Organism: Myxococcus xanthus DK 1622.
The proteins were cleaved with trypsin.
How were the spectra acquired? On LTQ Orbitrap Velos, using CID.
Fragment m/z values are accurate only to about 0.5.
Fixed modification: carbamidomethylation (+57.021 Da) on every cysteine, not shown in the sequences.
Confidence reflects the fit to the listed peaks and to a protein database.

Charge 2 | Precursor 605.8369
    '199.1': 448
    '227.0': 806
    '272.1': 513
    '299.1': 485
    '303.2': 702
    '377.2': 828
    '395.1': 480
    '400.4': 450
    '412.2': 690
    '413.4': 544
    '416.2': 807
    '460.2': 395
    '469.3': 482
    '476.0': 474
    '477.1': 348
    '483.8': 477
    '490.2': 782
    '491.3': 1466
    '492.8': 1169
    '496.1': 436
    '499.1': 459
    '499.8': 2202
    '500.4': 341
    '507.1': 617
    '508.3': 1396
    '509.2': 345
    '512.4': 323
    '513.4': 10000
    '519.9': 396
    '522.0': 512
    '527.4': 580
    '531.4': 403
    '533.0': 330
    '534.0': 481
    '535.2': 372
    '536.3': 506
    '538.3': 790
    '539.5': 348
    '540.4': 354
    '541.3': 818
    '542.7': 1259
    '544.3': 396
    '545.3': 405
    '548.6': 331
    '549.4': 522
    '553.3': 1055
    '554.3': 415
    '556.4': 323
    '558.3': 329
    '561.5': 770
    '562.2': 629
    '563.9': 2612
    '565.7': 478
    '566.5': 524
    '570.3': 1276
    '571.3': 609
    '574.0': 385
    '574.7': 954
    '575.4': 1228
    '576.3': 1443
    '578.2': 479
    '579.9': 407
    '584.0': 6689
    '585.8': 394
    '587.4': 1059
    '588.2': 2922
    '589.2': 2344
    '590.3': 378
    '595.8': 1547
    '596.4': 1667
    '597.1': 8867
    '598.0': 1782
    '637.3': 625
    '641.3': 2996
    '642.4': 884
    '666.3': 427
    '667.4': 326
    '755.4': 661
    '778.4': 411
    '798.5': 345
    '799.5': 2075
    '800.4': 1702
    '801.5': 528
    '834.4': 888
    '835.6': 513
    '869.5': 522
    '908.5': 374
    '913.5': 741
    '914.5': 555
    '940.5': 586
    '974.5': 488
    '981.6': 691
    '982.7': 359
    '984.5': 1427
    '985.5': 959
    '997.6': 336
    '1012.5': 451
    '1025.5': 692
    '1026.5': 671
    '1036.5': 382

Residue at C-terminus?
Arginine (R).

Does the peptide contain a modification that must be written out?
No, none.

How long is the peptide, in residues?
It contains 10 residues.

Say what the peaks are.
303.2  y(2) +QR
416.2  y(3) +L
544.3  y(4) +Q
641.3  y(5) +P
755.4  y(6) +N
869.5  y(7) +N
984.5  y(8) +D
492.8  y(8) 2+
227.0  b(2) +LL
570.3  b(5) +DNN
908.5  b(8) +PQL
1036.5  b(9) +Q
553.3  b(5)-NH3
778.4  b(7)-NH3
199.1  a(2)
597.1  p-H2O 2+
554.3  b(5)-NH3 isotope
571.3  b(5) isotope
642.4  y(5) isotope
985.5  y(8) isotope

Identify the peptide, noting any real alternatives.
{"LLDNNPQLQR": "90%"}

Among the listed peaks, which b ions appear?
b2, b5, b8 and b9.